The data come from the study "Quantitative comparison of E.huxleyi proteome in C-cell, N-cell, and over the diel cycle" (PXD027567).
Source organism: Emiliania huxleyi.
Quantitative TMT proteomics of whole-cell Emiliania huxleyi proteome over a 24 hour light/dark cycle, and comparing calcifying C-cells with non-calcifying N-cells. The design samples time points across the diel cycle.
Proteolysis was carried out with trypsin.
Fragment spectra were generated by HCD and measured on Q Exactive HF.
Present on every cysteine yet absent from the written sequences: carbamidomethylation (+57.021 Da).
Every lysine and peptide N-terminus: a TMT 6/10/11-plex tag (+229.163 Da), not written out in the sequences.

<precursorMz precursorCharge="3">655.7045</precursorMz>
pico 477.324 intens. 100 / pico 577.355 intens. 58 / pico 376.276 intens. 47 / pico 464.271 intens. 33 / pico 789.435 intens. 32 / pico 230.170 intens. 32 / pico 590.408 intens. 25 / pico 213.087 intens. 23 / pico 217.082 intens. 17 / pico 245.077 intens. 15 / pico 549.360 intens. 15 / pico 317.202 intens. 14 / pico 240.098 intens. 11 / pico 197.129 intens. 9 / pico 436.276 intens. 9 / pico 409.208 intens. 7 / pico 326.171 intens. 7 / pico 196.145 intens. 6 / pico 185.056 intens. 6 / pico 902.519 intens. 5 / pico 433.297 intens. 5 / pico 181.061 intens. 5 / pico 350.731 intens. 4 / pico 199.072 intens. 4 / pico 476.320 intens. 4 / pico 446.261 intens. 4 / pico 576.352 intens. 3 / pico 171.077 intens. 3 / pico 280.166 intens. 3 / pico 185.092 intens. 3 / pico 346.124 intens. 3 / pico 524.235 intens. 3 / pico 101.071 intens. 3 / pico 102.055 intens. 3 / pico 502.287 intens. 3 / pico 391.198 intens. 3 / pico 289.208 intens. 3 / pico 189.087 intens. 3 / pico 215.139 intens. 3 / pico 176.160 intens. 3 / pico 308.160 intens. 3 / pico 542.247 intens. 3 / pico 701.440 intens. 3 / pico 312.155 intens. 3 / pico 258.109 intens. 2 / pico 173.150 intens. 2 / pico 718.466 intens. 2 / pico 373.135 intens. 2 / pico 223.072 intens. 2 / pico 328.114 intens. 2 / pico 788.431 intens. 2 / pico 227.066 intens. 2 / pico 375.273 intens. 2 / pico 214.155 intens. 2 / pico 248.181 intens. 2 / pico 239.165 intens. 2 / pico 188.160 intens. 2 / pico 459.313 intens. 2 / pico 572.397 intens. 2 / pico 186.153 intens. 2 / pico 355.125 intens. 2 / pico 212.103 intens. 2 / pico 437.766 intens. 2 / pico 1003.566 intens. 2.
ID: SFLPDLTDEQITK (0.99)
Modified residues: only the fixed ones | Formula: C83[13C]8H147N17[15N]2O28 | Monoisotopic mass: 1964.0872 Da | Matched intensity: 86% | Cleavages seen: 10 of 12 | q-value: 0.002 | From protein: Multifunctional fusion protein (rbcS, Q4G3F3) | Location: 9-21 | Species: Emiliania huxleyi | Measured neutral mass: 1964.092 Da
Peak annotations: 101.071 imm Q; 102.055 imm E; 185.092 int. PD-CO; 189.087 int. TD-CO; 197.129 int. LT-H2O; 199.072 int. TD-H2O; 213.087 int. PD; 215.139 int. LT; 217.082 int. TD; 227.066 int. DE-H2O; 230.170 intact tag; 239.165 y2(2+); 240.098 int. EQ-H2O; 245.077 int. DE; 258.109 int. EQ; 289.208 a1; 317.202 b1; 326.171 int. LPD; 328.114 int. TDE-H2O; 346.124 int. TDE; 350.731 y4-H2O(2+); 355.125 int. DEQ-H2O; 373.135 int. DEQ; 376.276 y1; 436.276 a2; 446.261 b2-H2O; 459.313 y2-H2O; 464.271 b2; 477.324 y2; 542.247 int. PDLTD; 549.360 a3; 572.397 y3-H2O; 577.355 b3; 590.408 y3; 701.440 y4-NH3; 718.466 y4; 789.435 b5; 902.519 b6; 1003.566 b7